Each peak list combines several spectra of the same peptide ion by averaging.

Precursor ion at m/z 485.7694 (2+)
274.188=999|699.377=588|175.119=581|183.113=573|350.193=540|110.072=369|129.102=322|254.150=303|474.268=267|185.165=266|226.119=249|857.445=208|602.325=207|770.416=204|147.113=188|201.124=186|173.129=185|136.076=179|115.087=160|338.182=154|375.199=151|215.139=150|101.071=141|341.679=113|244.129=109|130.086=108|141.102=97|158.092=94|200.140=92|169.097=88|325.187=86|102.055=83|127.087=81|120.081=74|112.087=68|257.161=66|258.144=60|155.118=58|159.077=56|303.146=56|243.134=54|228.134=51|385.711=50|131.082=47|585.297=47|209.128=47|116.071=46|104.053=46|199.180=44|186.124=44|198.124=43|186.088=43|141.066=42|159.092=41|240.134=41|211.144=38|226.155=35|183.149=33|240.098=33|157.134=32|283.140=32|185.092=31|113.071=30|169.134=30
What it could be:
#1 LSAPQVAER - low
#2 ISAPQVAER - low
Ions assigned, assuming the first:
101.071  imm(Q)
102.055  imm(E)
112.087  imm(R-17)
131.082  int SA-28
141.066  int SA-18
141.102  int AP-28
158.092  y1-17
159.077  int SA
169.097  int AP
173.129  a2
175.119  y1
183.113  b2-18
198.124  int PQ-28
200.140  int QV-28
201.124  b2
226.119  int PQ
228.134  int QV
254.150  b3-18
325.187  int PQV
341.679  y6-17^2+
350.193  y6^2+
375.199  y3
385.711  y7^2+
474.268  y4
585.297  y5-17
602.325  y5
699.377  y6
770.416  y7
857.445  y8

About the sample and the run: Organism(s): Escherichia coli. Fragmentation technique: HCD.